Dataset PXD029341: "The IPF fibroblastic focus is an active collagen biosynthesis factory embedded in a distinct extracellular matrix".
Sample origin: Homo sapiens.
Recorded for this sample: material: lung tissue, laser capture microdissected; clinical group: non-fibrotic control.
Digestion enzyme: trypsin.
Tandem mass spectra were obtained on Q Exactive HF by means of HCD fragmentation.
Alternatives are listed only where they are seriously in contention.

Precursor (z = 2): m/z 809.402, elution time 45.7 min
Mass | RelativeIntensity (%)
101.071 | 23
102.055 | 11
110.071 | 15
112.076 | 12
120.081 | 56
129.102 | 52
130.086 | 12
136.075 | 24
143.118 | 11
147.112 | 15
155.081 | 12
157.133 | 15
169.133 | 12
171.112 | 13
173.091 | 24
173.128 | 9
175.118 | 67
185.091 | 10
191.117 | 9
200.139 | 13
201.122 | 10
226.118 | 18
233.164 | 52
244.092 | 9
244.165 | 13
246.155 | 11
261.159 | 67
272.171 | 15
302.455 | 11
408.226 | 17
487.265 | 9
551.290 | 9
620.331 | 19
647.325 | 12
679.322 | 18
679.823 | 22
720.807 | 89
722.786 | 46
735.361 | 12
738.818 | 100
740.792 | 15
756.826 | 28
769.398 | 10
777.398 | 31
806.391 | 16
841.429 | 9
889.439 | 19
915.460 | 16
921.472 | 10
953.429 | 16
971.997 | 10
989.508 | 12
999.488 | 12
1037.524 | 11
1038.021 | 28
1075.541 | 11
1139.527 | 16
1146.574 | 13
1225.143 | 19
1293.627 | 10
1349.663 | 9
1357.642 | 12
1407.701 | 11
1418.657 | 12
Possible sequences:
1. FLFASVM(+15.99)ADKDTTR	high, 99%
Modifications: oxidation on M7; Molecular formula: C71H112N18O23S; Explained intensity: 35%; Backbone bonds with an ion: 8 of 13; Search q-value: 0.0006; Protein match: Sortilin (SORT1, Q99523); Protein's organism: Homo sapiens
Peak annotations: 175.118 -> y1; 620.331 -> y5; 735.361 -> y6; 806.391 -> y7; 953.429 -> y8; 1139.527 -> y10; 1357.642 -> y12; 679.322 -> y12^2; 261.159 -> b2; 408.226 -> b3; 889.439 -> y8-CH4SO; 1146.574 -> y11-CH4SO; 647.325 -> y12-CH4SO^2; 233.164 -> a2; 777.398 -> parent-CH4SO^2; 120.081 -> Imm-F; 679.823 -> y12^2+i